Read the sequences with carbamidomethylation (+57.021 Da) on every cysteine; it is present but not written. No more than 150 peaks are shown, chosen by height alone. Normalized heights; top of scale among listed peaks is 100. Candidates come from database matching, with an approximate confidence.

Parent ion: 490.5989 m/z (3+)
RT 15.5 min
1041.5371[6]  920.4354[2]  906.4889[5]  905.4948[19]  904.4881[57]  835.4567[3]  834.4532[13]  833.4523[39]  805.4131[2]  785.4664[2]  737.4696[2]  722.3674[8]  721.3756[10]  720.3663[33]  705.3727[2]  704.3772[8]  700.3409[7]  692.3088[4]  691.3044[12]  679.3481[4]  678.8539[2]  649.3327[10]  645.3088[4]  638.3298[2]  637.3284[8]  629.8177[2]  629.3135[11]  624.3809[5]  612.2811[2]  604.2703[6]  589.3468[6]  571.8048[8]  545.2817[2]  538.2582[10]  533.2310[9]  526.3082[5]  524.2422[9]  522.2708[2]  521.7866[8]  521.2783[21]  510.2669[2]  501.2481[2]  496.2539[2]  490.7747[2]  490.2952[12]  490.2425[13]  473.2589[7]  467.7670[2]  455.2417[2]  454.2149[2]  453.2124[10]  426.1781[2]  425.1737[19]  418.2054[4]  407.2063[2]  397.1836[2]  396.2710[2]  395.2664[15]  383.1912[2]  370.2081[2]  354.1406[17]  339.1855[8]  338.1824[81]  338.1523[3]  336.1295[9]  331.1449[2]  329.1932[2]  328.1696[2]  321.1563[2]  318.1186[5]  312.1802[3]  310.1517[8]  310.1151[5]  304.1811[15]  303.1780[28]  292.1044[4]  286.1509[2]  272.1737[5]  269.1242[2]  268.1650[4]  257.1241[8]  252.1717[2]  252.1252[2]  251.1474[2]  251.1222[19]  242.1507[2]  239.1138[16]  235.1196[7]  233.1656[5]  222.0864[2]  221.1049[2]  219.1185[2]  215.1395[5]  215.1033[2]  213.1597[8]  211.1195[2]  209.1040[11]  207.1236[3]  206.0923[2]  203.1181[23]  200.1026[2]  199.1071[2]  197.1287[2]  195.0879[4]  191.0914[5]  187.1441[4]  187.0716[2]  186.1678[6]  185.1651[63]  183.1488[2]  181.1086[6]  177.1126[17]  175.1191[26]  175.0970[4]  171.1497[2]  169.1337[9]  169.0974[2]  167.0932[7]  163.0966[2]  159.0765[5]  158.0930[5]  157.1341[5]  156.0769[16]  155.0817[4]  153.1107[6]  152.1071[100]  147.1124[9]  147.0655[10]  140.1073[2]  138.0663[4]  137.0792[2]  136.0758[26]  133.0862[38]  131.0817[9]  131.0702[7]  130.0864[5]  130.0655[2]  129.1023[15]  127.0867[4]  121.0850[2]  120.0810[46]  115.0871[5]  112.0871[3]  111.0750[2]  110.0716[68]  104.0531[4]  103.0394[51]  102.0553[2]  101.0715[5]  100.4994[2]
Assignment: LVDTHAIAK[Crotonyl]DYR (prob. 99%)
Mods: crotonylation on K9
Calculated mass: 1468.7674 Da
Error: +5.1 ppm
Explained intensity: 41%
Cleavages seen: 11 of 11
Protein's organism: Escherichia coli
Measured neutral mass: 1468.775 Da
Order not shown by the fragments: none
Fragment matches:
- 338.1824: y_2
- 110.0716: imm(H)
- 185.1651: a_2
- 904.4881: y_7
- 833.4523: y_6
- 720.3663: y_5
- 175.1191: y_1
- 136.0758: imm(Y)
- 521.2783: y_8 2+
- 905.4948: y_7 isotope
- 354.1406: int(DTH)
- 834.4532: y_6 isotope
- 629.3135: y_10 2+
- 721.3756: y_5 isotope
- 453.2124: y_3
- 649.3327: y_4
- 336.1295: int(DTH-H2O)
- 339.1855: y_2 isotope
- 637.3284: b_6
- 213.1597: b_2
- 310.1517: int(THA)
- 571.8048: y_9 2+
- 1041.5371: y_8
- 186.1678: a_2 isotope
- 158.0930: y_1-NH3
- 835.4567: y_6 2nd isotope
- 112.0871: imm(R-NH3)
- 629.8177: y_10 2+ isotope
- 454.2149: y_3 isotope
- 321.1563: y_2-NH3
- 678.8539: y_11 2+
- 383.1912: int(AK[Crotonyl]D)
- 111.0750: imm(H) isotope
- 137.0792: imm(Y) isotope
- 638.3298: b_6 isotope

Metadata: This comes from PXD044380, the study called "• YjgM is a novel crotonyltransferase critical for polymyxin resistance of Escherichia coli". Sample from Escherichia coli. Conditions of this sample: material: whole-cell protein; genotype: wild type; extract: crotonyl-lysine peptide enrichment. Proteins were digested with trypsin. Acquired on Q Exactive with HCD.